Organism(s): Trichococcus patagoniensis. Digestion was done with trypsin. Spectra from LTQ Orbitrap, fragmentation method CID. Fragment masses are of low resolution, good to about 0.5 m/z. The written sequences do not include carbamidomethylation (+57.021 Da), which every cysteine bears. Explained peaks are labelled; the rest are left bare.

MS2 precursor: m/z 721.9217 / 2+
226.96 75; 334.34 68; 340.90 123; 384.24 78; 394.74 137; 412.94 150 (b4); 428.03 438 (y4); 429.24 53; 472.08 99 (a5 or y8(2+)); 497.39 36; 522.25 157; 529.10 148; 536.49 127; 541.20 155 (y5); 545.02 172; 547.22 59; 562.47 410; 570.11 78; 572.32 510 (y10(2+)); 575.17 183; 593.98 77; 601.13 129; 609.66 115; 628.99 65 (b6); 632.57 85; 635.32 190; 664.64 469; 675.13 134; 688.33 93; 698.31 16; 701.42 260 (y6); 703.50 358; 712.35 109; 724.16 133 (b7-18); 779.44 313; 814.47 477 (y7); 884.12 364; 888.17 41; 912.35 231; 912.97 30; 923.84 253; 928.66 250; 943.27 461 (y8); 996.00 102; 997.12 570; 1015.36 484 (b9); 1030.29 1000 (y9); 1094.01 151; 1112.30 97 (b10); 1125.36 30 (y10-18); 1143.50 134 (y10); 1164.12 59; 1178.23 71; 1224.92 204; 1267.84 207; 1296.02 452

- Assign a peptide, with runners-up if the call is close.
  LSVLSELCLPLAK (secure)

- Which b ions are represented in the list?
  b4, b6, b9 and b10.

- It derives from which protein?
  Ribosomal RNA small subunit methyltransferase G (rsmG, A0A2T5IID8), residues 153 to 165.

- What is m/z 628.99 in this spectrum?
  The ion observed at m/z 628.99 is b6. It represents the first 6 residues (LSVLSE), charge 1+.

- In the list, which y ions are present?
  y4, y5, y6, y7, y8, y9 and y10.